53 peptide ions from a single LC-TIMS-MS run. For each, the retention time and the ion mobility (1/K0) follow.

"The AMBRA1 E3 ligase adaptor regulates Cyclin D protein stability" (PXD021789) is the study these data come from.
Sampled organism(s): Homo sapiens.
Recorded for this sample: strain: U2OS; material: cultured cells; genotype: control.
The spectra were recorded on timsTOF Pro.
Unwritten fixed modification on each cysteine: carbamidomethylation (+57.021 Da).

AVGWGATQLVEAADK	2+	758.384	22.1	1.030
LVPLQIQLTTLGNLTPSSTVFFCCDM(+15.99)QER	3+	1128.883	37.9	1.121
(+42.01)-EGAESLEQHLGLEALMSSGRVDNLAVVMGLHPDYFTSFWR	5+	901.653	35.1	1.094
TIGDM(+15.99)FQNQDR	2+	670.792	10.4	0.960
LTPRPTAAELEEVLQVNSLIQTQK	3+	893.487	30.9	1.024
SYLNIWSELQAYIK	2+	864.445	38.4	1.128
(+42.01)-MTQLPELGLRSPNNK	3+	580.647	39.6	0.906
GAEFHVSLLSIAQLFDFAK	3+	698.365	41.7	0.897
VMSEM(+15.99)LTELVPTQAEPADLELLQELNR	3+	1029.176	36.6	1.105
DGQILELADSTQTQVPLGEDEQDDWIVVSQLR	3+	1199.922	35.0	1.141
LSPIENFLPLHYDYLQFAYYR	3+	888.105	36.9	1.000
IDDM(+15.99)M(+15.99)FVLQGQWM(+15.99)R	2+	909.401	22.5	1.108
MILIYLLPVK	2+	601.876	34.4	0.930
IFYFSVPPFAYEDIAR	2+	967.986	35.6	1.188
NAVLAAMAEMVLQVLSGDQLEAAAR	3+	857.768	47.1	1.101
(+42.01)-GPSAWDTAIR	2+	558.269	8.4	0.859
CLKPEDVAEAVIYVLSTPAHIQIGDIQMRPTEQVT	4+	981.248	43.3	1.007
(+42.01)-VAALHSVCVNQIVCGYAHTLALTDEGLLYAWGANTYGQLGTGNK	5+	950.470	30.2	1.131
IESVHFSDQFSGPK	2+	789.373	16.9	1.054
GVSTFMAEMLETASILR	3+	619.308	40.4	0.897
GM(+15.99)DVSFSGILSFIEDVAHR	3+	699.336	42.2	0.966
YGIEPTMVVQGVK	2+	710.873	21.3	1.023
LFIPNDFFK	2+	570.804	28.5	0.915
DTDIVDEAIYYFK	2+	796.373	32.2	1.056
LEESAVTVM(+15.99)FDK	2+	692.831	17.4	0.985
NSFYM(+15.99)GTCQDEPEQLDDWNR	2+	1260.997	20.7	1.263
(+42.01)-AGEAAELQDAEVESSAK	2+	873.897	22.7	1.116
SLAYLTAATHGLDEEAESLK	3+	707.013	25.3	0.970
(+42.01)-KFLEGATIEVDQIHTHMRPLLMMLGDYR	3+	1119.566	42.9	1.249
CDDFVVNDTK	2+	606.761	10.9	0.927
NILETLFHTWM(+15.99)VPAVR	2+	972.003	33.6	1.165
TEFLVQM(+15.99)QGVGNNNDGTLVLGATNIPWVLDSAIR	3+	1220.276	38.6	1.174
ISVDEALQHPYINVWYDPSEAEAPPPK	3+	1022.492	28.4	1.062
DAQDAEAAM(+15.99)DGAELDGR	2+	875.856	10.8	1.068
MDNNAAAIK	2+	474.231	3.1	0.857
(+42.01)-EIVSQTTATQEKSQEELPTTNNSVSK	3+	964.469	22.3	1.045
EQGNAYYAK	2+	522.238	0.4	0.867
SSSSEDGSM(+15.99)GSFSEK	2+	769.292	2.9	0.978
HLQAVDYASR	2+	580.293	8.0	0.907
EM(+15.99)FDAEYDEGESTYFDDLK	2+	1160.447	23.3	1.243
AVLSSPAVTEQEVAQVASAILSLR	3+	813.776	44.6	1.054
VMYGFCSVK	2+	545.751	1.5	0.893
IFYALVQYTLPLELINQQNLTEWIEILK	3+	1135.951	47.0	1.178
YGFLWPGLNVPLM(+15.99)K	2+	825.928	33.3	1.126
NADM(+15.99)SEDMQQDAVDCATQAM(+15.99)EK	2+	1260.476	12.3	1.247
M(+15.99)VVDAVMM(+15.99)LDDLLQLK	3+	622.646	36.6	0.905
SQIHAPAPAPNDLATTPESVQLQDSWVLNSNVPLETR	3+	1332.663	29.1	1.218
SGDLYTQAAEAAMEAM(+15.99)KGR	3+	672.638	10.5	0.864
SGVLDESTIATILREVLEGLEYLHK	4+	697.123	47.0	0.935
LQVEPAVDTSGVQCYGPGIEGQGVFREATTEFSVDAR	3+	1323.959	29.0	1.200
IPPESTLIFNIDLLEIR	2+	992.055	38.8	1.180
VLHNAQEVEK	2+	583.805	0.0	0.924
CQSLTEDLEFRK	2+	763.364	16.6	1.029